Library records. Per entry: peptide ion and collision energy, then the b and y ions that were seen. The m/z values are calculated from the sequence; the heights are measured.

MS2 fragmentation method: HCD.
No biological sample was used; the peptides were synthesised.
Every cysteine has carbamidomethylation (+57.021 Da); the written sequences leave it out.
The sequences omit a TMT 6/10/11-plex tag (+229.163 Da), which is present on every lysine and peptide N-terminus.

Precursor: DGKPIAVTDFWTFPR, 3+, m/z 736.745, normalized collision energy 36
175.119 0.110 [y1]
272.172 0.210 [y2]
345.197 0.280 [b1]
380.242 0.330 [b3++]
402.219 0.150 [b2]
419.240 0.160 [y3]
428.768 0.070 [b4++]
485.310 0.410 [b5++]
520.288 0.060 [y4]
520.829 0.650 [b6++]
570.363 0.250 [b7++]
620.887 0.110 [b8++]
678.400 1.000 [b9++]
706.367 0.100 [y5]
751.935 0.250 [b10++]
759.477 0.070 [b3]
844.974 0.060 [b11++]
853.436 0.530 [y6]
895.498 0.070 [b12++]
932.520 0.130 [y14++]
968.462 0.060 [y7]
1017.559 0.030 [b14++]
1069.510 0.150 [y8]
1168.579 0.060 [y9]
1239.616 0.060 [y10]
1449.753 0.090 [y12]

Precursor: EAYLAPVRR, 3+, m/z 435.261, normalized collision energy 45
175.119 0.610 [y1]
264.174 0.090 [y4++]
299.693 0.020 [y5++]
331.220 0.170 [y2]
359.213 0.570 [b1]
430.250 1.000 [b2]
527.341 0.070 [y4]
593.313 0.490 [b3]
598.378 0.030 [y5]
706.397 0.080 [b4]
711.462 0.020 [y6]
777.434 0.020 [b5]

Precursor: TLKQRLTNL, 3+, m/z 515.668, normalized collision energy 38
132.102 0.209 [y1]
246.145 0.209 [y2]
331.218 0.372 [b1]
347.193 0.070 [y3]
401.284 1.000 [b3++]
444.302 0.163 [b2]
465.313 0.535 [b4++]
543.363 0.093 [b5++]
551.351 0.163 [y7++]
607.893 0.116 [y8++]
616.378 0.070 [y5]
650.429 0.093 [b7++]
707.451 0.023 [b8++]
744.436 0.047 [y6]

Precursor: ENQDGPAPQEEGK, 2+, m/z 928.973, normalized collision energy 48
359.213 0.860 [b1]
376.276 0.250 [y1]
433.297 0.640 [y2]
473.256 0.500 [b2]
562.340 0.270 [y3]
601.314 0.260 [b3]
691.382 0.240 [y4]
716.341 1.000 [b4]
773.363 0.360 [b5]
819.441 0.070 [y5]
870.415 0.120 [b6]
916.494 0.360 [y6]
941.453 0.080 [b7]
1141.605 0.050 [y9]